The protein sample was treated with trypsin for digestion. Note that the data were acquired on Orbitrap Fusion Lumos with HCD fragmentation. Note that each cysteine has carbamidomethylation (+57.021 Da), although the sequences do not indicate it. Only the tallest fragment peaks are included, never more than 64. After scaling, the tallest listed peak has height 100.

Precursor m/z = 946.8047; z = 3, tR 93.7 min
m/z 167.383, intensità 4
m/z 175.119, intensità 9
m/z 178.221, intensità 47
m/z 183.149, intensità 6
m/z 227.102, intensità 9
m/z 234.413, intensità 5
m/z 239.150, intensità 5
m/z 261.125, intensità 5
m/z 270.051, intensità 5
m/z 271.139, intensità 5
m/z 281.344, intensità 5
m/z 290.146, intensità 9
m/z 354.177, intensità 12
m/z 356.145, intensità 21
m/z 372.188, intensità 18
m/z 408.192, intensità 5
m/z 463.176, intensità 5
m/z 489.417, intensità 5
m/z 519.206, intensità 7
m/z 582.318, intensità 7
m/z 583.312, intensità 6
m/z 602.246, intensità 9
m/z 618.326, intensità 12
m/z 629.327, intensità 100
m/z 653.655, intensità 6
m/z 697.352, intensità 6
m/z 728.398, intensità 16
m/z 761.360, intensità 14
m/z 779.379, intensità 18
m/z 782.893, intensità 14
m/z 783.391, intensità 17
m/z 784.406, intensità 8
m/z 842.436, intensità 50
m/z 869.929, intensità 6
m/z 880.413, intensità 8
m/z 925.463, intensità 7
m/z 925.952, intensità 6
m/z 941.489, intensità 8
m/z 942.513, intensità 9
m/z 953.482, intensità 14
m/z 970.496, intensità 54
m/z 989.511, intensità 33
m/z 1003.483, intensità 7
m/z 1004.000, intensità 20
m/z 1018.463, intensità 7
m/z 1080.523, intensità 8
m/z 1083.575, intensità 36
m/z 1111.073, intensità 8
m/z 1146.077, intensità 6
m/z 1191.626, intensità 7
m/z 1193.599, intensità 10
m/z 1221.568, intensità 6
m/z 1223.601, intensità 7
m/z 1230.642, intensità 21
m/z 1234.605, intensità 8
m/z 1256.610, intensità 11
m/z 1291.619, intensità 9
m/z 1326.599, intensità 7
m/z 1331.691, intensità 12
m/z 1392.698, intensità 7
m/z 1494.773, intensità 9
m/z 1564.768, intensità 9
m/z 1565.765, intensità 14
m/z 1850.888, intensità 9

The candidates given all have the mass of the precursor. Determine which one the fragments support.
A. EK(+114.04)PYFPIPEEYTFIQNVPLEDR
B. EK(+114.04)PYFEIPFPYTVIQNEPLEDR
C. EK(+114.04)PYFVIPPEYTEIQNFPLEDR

Select A (EK(+114.04)PYFPIPEEYTFIQNVPLEDR). Series b and y, matched ions: 14 for A, 5 for B and 5 for C.

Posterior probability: 99%
Fragment assignments:
175.119 → y1
227.102 → int PE
261.125 → int PY
290.146 → y2
354.177 → b2-H2O
356.145 → int PEE
372.188 → b2
408.192 → int PYF
519.206 → int PEEY
618.326 → int PYFPI
629.327 → y5
728.398 → y6
761.360 → b5-H2O
779.379 → b5
842.436 → y7
925.463 → y15^2
925.952 → b14-H2O^2
953.482 → y8-NH3
970.496 → y8
989.511 → b7
1083.575 → y9
1230.642 → y10
1331.691 → y11
1494.773 → y12
1850.888 → b14-H2O